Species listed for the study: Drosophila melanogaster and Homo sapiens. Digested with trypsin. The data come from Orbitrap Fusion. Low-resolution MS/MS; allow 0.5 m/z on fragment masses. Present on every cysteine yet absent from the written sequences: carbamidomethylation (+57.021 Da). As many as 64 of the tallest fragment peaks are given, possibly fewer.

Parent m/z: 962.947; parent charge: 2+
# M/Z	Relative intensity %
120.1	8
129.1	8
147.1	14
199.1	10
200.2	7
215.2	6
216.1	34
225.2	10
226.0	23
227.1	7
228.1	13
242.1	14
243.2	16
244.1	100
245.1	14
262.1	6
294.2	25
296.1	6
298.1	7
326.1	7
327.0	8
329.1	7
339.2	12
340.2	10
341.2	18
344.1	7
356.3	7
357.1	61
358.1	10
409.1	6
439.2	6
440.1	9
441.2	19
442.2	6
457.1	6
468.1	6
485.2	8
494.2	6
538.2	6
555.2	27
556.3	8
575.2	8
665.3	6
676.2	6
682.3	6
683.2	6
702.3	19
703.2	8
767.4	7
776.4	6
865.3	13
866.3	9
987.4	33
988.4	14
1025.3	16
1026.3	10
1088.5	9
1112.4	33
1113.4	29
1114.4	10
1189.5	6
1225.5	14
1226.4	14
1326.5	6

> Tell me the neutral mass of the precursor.
1923.879 Da, where the mass equals 2 times (m/z − 1.00728).

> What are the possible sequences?
NEIQNTLSCYFNFFK
Match confidence: confident
Runners-up: none

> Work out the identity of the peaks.
120.1,F immonium
129.1,y1-18
147.1,y1
216.1,a2
226.0,b2-18
244.1,b2
294.2,y2
329.1,a3
339.2,b3-18
357.1,b3
358.1,b3+i
441.2,y3
442.2,y3+i
457.1,a4
468.1,b4-17
485.2,b4
538.2,y4-17
555.2,y4
556.3,y4+i
682.3,b6-18
683.2,b6-17
702.3,y5
703.2,y5+i
865.3,y6
866.3,y6+i
1025.3,y7
1026.3,y7+i
1112.4,y8
1113.4,y8+i
1225.5,y9
1226.4,y9+i
1326.5,y10

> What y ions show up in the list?
y1, y2, y3, y4, y5, y6, y7, y8, y9 and y10.

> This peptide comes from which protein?
Integrator complex subunit 1 (IntS1, Q9W1C5, Drosophila melanogaster), residues 1751 to 1765.